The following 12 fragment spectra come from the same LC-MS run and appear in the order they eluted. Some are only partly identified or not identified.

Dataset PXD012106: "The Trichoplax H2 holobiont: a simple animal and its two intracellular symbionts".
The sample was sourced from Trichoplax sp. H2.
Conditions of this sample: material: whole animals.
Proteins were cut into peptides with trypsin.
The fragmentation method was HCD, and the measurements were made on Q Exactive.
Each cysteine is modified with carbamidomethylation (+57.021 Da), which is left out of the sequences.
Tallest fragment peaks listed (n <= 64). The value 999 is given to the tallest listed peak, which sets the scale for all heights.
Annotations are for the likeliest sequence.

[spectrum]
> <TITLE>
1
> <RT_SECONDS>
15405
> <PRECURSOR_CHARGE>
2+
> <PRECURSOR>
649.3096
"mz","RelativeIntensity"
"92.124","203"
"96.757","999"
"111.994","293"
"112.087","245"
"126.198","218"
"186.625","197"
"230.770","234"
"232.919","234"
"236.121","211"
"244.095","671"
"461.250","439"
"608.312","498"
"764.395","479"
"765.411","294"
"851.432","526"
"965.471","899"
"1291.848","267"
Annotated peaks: immonium R-NH3 112.087 | b3-H2O 244.095 | y4 461.250 | y5 608.312 | y7 764.395 | y8 851.432 | y9 965.471
Candidate sequences:
1. SSSANSGVFSQAR (highly likely, 90%)
Measured neutral mass: 1296.605 Da

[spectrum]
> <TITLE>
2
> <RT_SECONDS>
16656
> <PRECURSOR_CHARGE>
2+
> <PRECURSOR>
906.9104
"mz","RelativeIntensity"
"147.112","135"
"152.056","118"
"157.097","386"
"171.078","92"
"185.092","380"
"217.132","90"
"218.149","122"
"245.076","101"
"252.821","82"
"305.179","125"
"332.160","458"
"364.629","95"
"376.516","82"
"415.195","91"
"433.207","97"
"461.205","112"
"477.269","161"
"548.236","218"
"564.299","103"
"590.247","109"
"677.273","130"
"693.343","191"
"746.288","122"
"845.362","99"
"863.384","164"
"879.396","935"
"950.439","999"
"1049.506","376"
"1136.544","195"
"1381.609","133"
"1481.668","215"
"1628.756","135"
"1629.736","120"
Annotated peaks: y1 147.112 | a2 157.097 | b2 185.092 | y2 218.149 | int. DE 245.076 | y3 305.179 | b3 332.160 | b4-H2O 415.195 | b4 433.207 | int. PFTD 461.205 | y5 477.269 | b5 548.236 | y6 564.299 | int. PFTDE 590.247 | b6 677.273 | y7 693.343 | b7-H2O 746.288 | b8-H2O 845.362 | b8 863.384 | y9 879.396 | y10 950.439 | y11 1049.506 | y12 1136.544 | y15 1481.668 | y16 1628.756
Candidate sequences:
1. SPFTDESVAGEESTASAK (almost certain, 99%)
Measured neutral mass: 1811.806 Da

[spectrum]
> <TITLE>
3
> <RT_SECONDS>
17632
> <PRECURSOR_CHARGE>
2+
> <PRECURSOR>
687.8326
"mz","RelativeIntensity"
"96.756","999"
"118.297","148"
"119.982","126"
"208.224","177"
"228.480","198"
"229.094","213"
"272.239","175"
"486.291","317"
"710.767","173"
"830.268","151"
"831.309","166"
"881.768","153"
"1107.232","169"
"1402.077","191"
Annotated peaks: b2 229.094 | y4 486.291
Candidate sequences:
1. NNVEM(+15.99)LGDPELK (about even, 60%)
2. something unlisted (about even, 40%)
Measured neutral mass: 1373.651 Da

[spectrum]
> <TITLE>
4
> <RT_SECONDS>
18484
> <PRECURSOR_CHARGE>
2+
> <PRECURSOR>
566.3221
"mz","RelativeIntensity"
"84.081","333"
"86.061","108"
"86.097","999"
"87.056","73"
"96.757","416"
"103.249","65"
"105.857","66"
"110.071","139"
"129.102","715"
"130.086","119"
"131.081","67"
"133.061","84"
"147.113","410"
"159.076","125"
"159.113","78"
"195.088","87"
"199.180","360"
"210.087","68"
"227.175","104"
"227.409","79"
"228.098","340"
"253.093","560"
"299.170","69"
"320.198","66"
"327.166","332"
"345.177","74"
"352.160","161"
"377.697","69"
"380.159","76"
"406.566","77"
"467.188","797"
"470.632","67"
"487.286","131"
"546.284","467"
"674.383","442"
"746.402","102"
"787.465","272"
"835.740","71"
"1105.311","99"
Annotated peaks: immonium K-NH3 84.081 | immonium L/I 86.097 | y1-H2O 129.102 | y1-NH3 130.086 | a2 131.081 | y1 147.113 | b2 159.076 | b3-H2O 228.098 | b4-H2O 327.166 | b4 345.177 | y10 2+ 487.286 | y6 546.284 | y7 674.383 | y8 787.465
Candidate sequences:
1. ASSVLKGPSSAK (highly likely, 90%)
Measured neutral mass: 1130.630 Da

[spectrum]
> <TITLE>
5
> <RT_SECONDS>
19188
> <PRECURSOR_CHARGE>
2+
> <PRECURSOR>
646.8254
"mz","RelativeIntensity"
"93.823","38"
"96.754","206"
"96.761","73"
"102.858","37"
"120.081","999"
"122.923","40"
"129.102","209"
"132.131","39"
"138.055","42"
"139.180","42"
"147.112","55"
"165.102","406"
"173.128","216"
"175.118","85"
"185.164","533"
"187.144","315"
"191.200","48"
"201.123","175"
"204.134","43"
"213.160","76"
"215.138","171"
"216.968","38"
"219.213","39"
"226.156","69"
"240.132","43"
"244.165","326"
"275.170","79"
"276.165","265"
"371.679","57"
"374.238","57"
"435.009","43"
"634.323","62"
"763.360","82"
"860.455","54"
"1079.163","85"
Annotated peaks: y1-H2O 129.102 | y1 147.112 | a2 173.128 | b2 201.123 | y2 204.134 | y3 275.170 | y4 374.238 | y6 634.323 | y7 763.360
Candidate sequences:
1. LSDTLEMEVAGK (highly likely, 90%)
Measured neutral mass: 1291.636 Da

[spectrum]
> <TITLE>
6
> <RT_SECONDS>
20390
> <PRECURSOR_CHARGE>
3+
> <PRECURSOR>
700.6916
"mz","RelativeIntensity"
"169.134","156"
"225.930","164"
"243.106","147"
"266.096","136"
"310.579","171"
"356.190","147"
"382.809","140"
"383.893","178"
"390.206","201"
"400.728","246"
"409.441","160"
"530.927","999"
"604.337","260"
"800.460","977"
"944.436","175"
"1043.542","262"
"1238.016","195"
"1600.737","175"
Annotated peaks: int. NALG 356.190 | y3 390.206 | y7 2+ 400.728 | y5 604.337 | y7 800.460 | b9 944.436 | y10 1043.542
Candidate sequences:
1. STIEQEANALGDAPVTISQR (highly likely, 90%)
Measured neutral mass: 2099.053 Da

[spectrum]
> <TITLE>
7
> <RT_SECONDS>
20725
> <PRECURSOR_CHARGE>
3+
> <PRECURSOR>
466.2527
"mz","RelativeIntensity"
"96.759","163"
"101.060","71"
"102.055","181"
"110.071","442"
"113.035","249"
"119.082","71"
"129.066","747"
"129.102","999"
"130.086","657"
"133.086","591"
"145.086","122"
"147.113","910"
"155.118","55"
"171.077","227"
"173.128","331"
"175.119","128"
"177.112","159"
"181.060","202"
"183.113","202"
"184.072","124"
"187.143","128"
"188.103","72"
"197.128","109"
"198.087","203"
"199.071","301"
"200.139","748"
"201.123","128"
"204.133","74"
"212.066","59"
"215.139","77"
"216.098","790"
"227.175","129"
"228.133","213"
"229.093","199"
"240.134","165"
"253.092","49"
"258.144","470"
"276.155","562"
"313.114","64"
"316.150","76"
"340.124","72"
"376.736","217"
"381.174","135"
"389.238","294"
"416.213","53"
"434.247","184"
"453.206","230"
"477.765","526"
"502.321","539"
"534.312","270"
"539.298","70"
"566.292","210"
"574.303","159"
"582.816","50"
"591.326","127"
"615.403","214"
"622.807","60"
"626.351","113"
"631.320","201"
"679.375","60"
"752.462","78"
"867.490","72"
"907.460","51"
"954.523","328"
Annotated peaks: immonium E 102.055 | immonium H 110.071 | y1-H2O 129.102 | y1-NH3 130.086 | y1 147.113 | int. LS-CO 173.128 | int. LS-H2O 183.113 | a2 188.103 | b2-H2O 198.087 | b2-NH3 199.071 | int. NL-CO 200.139 | int. LS 201.123 | b2 216.098 | int. II 227.175 | int. NL 228.133 | int. NN 229.093 | int. DH 253.092 | y2-H2O 258.144 | y2 276.155 | b3-NH3 313.114 | int. LSD 316.150 | int. SDH 340.124 | y6 2+ 376.736 | y3 389.238 | y7 2+ 434.247 | int. LSDH 453.206 | y8 2+ 477.765 | y4 502.321 | y9 2+ 534.312 | y10-NH3 2+ 582.816 | y10 2+ 591.326 | y5 615.403 | y6 752.462 | y7 867.490 | y8 954.523
Candidate sequences:
1. TNNLSDHIIIEK (almost certain, 99%)
Measured neutral mass: 1395.736 Da

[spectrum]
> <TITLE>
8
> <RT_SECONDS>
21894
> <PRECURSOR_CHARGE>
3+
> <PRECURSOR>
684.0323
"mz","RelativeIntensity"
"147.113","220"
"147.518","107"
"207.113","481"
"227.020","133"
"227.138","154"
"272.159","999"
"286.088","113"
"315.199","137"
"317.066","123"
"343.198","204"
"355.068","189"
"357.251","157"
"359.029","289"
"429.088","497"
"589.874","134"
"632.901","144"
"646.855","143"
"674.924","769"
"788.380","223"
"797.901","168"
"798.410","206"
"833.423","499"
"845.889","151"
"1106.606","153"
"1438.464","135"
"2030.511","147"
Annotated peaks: y1 147.113 | b3 272.159 | y12 2+ 646.855 | y16 2+ 797.901 | y17 2+ 833.423 | y10 1106.606
Candidate sequences:
1. TGLIAGSGTGEVELKTGNAFK (highly likely, 90%)
Measured neutral mass: 2049.075 Da

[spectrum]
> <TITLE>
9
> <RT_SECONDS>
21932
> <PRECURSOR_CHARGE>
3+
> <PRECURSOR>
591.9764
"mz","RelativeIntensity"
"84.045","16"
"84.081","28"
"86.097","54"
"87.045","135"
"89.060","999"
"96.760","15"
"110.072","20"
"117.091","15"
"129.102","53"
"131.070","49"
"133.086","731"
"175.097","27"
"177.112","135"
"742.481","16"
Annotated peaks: immonium K-NH3 84.081 | immonium L/I 86.097 | y6 742.481
Candidate sequences:
1. (+42.01)-MDNKGNDSKDIIILR (about even, 60%)
2. something unlisted (about even, 40%)
Measured neutral mass: 1772.907 Da

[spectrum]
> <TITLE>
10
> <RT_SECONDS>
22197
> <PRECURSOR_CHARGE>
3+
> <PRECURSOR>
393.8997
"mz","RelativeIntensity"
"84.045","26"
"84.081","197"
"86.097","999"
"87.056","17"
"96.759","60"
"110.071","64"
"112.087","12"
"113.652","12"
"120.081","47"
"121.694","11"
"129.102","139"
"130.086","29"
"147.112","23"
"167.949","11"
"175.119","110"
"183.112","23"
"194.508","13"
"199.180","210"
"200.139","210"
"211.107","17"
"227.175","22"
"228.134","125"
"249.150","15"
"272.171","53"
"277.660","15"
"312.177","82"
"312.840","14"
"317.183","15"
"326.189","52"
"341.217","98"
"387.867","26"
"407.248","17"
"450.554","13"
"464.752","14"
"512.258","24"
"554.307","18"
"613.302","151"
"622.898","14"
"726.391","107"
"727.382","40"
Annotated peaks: immonium E-H2O 84.045 | immonium L/I 86.097 | immonium N 87.056 | immonium H 110.071 | immonium R-NH3 112.087 | y1 175.119 | a2 199.180 | int. IN-CO 200.139 | b2 227.175 | int. IN 228.134 | y2 312.177 | b3 341.217 | y4 512.258 | y5 613.302 | y6 726.391
Candidate sequences:
1. IINLLTAEHR (almost certain, 99%)
Measured neutral mass: 1178.677 Da

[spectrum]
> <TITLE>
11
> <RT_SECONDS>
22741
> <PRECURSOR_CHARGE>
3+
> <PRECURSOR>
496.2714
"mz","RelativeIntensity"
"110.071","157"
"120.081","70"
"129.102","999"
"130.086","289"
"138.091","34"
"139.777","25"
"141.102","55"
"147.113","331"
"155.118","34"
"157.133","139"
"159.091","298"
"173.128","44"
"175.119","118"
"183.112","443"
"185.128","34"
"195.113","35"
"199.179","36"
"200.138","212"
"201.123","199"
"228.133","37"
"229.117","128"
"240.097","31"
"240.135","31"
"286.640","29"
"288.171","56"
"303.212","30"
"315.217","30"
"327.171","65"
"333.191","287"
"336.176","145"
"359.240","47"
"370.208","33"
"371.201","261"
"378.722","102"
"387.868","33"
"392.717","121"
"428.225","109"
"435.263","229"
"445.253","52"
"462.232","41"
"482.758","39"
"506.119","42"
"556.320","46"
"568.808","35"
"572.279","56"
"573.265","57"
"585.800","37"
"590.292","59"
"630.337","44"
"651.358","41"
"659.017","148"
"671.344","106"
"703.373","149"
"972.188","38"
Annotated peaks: b2-NH3 2+ 120.081 | y1-H2O 129.102 | y1-NH3 130.086 | y1 147.113 | immonium W 159.091 | int. DL-CO 201.123 | int. DL 229.117 | y4-H2O 2+ 286.640 | b6-H2O 2+ 327.171 | y2 333.191 | b6 2+ 336.176 | b3 371.201 | b7 2+ 392.717 | b4 428.225 | y3 462.232 | b5 556.320 | b10-H2O 2+ 568.808 | y4-H2O 572.279 | y4-NH3 573.265 | y4 590.292 | b6 671.344 | y5 703.373
Candidate sequences:
1. RVDGKDLIQEWK (almost certain, 99%)
Measured neutral mass: 1485.792 Da

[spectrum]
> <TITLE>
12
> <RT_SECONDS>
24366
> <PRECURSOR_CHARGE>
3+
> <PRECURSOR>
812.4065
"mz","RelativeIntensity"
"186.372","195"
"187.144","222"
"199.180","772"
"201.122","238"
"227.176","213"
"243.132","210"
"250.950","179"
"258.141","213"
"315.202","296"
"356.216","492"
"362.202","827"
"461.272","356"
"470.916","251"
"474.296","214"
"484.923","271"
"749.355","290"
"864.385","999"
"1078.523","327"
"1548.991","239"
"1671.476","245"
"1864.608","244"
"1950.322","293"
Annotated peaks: a2 199.180 | int. VT 201.122 | b2 227.176 | int. LE 243.132 | y2-NH3 258.141 | b3 356.216 | y3 362.202 | y4 461.272 | y6 749.355 | y7 864.385 | y9 1078.523
Candidate sequences:
1. LLEIVDEIDSMVTIDCQVSQK (highly likely, 90%)
Measured neutral mass: 2434.198 Da